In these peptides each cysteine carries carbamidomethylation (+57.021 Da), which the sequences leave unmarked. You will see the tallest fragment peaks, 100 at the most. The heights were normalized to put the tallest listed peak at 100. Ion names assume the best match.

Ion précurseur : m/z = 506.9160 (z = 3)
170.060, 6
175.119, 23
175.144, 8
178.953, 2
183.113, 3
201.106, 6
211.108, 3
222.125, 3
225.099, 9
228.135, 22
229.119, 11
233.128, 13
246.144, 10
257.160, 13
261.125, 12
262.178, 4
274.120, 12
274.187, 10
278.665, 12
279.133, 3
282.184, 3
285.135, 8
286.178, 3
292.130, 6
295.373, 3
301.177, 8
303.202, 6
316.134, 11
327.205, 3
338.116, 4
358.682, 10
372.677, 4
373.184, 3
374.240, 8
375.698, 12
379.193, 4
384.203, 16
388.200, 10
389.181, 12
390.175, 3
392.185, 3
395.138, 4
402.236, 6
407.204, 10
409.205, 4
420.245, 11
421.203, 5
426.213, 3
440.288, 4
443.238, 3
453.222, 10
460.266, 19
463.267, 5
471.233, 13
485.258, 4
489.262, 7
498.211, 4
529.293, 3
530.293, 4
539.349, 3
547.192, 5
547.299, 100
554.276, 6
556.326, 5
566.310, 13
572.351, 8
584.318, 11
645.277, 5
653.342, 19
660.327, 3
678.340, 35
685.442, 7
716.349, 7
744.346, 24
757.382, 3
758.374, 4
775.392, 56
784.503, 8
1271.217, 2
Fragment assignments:
| m/z | ion |
|---|---|
| 175.119 | y1+ |
| 222.125 | y3-NH3++ |
| 225.099 | internal HS |
| 257.160 | y2-NH3+ |
| 274.120 | internal LC |
| 274.187 | y2+ |
| 285.135 | internal FH |
| 316.134 | internal PMS |
| 372.677 | b6++ |
| 373.184 | internal SWV |
| 379.193 | y6-H2O++ |
| 384.203 | b3+ |
| 388.200 | y6++ |
| 421.203 | b7++ |
| 443.238 | y3-NH3+ |
| 453.222 | b4-H2O+ |
| 460.266 | y3+ |
| 471.233 | b4+ |
| 498.211 | internal HSLC |
| 529.293 | y4-H2O+ |
| 547.299 | y4+ |
| 556.326 | a5+ |
| 566.310 | b5-H2O+ |
| 584.318 | b5+ |
| 660.327 | y5-H2O+ |
| 678.340 | y5+ |
| 716.349 | a6+ |
| 744.346 | b6+ |
| 757.382 | y6-H2O+ |
| 758.374 | y6-NH3+ |
| 775.392 | y6+ |
Leading candidate: VFHSLCPMSWVR
Reliability: almost certain
Could also be: none
Formula: C69H103N19O16S2; Monoisotopic mass: 1517.7272 Da; Explained intensity: 58%; Backbone bonds with an ion: 9 of 11; Measured neutral mass: 1517.726 Da

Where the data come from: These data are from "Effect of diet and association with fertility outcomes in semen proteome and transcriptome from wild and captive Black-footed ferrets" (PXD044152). The sample is from Mustela nigripes. Semen pellets lysed in RIPA buffer with protease/phosphatase inhibitors; S-Trap tryptic digestion; C18 nanoLC (60 min) on Orbitrap Exploris 480, data-dependent top-30 HCD acquisition; label-free quantification with MSFragger/IonQuant. The sample: material: semen (pooled by diet group); method: C18 nanoLC 60 min, Orbitrap Exploris 480, data-dependent acquisition. Protease for the digest: trypsin.